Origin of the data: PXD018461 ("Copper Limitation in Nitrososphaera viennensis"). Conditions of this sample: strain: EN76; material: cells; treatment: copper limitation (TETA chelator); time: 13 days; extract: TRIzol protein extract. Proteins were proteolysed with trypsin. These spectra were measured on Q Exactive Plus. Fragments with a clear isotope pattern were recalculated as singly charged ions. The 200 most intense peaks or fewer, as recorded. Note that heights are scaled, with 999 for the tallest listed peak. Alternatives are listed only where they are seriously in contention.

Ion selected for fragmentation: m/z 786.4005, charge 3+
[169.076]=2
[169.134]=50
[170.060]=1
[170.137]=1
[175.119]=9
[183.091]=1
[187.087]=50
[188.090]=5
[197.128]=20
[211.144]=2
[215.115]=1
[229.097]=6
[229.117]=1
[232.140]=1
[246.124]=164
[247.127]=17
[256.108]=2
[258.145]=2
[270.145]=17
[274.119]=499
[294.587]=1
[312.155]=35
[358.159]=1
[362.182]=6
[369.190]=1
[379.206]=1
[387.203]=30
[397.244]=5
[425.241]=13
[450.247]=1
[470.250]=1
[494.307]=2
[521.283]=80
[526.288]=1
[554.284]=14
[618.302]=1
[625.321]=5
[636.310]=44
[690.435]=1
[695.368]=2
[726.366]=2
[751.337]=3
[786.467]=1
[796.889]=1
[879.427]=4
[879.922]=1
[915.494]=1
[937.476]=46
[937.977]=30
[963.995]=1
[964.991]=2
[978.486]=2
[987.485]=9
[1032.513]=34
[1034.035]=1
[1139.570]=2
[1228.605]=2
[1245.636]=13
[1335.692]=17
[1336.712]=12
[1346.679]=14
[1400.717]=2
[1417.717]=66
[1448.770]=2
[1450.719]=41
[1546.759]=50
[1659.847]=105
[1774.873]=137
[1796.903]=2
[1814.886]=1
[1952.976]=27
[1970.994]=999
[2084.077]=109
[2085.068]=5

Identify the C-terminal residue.
Arginine [R].

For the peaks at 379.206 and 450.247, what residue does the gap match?
Peak-to-peak difference 71.041; matches alanine (A), residue mass 71.037.

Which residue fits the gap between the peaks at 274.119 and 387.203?
Difference 113.084, in line with leucine or isoleucine (L/I) (residue mass 113.084).

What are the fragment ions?
175.119 = y1; 232.140 = y2; 379.206 = y3; 450.247 = y4; 521.283 = y5; 636.310 = y6; 751.337 = y7; 1032.513 = y10; 1245.636 = y12; 1346.679 = y13; 1417.717 = y14; 1546.759 = y15; 1659.847 = y16; 1774.873 = y17; 937.476 = y18 2+; 1970.994 = y19; 2084.077 = y20; 695.368 = y20 3+; 274.119 = b2; 387.203 = b3; 215.115 = y2-NH3; 362.182 = y3-NH3; 618.302 = y6-H2O; 1228.605 = y12-NH3; 879.427 = y17-NH3 2+; 1952.976 = y19-H2O; 1034.035 = y20-NH3 2+; 256.108 = b2-H2O; 369.190 = b3-H2O; 246.124 = a2; 169.134 = int PV-CO; 197.128 = int PV; 211.144 = int IP; 229.117 = int DL; 312.155 = int PVD; 358.159 = int DLE; 425.241 = int IPVD; 554.284 = int PVDLE; 625.321 = int PVDLEA; 170.137 = int PV-CO iso1; 247.127 = a2 iso1; 879.922 = y17-NH3 2+ iso1; 937.977 = y18 2+ iso1; 2085.068 = y20 iso1

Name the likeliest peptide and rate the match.
SWIPVDLEATGRPALDDAAFGR
Match confidence: secure, 99%